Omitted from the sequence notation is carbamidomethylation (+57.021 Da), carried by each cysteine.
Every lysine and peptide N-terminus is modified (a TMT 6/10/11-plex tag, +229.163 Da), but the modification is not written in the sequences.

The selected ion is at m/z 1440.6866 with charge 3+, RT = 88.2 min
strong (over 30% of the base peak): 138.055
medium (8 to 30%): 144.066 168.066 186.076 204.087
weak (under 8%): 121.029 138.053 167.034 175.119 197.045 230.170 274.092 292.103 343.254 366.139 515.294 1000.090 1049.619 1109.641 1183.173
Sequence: no confident match
Measured neutral mass: 4319.038 Da

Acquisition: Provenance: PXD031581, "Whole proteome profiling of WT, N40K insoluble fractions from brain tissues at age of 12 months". In terms of species, the sample is from Mus musculus. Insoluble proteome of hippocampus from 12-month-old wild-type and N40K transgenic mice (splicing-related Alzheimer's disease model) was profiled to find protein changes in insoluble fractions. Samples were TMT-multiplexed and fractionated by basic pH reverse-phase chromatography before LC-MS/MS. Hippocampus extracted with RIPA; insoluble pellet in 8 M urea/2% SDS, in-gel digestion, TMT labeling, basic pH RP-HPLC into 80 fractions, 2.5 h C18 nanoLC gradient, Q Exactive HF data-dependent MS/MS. The digesting enzyme was trypsin. Run on Q Exactive HF, fragmented with HCD.